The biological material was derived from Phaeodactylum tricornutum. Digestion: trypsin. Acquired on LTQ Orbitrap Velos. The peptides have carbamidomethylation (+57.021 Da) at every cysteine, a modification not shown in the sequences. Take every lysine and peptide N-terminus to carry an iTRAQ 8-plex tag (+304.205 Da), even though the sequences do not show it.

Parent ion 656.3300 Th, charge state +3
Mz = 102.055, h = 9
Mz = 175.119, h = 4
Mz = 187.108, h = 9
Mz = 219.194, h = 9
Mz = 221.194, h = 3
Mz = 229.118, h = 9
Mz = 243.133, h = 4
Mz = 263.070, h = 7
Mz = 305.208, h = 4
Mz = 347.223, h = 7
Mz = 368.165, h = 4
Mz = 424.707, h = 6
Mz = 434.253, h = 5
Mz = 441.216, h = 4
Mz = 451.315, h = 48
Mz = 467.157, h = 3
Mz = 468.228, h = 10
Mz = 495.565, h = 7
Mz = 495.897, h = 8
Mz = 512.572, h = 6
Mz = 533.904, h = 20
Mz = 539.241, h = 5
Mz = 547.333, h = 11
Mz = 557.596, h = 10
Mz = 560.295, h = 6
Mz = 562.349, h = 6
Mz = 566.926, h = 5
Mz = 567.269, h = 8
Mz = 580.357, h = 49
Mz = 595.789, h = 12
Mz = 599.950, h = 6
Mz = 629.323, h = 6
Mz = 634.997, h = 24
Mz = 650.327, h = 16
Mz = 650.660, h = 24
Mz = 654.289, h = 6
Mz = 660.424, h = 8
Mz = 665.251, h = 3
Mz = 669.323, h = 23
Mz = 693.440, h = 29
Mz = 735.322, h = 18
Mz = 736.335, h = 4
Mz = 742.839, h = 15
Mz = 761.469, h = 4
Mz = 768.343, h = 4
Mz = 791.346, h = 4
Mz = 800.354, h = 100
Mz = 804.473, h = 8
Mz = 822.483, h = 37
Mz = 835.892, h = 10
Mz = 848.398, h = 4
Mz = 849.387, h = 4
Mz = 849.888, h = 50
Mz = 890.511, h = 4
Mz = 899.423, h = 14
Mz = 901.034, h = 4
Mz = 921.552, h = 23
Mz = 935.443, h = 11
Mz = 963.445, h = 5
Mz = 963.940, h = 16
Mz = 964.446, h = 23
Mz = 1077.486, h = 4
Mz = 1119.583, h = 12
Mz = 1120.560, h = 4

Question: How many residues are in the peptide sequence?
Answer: The peptide is 13 residues long.

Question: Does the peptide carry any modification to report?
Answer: Yes; oxidation on M10.

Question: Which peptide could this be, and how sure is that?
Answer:
* EILTENDIFM[Oxidation]HER, probability 99%

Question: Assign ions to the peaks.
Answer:
- y1 +R, 175.12
- y3 +HE, 441.22
- y5 +FM[Oxidation], 735.32
- y5^2, 368.17
- y6 +I, 848.40
- y6^2, 424.71
- y7 +D, 963.45
- y8 +N, 1077.49
- y8^2, 539.24
- y10^2 +TE, 654.29
- b1 +E, 434.25
- b2 +I, 547.33
- b3 +L, 660.42
- b4 +T, 761.47
- b5 +E, 890.51
- b7 +ND, 1119.58
- p-CH4SO^3, 635.00
- p-H2O^3, 650.33
- p-NH3^3, 650.66
- Imm-E, 102.06

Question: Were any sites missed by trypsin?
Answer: None were missed.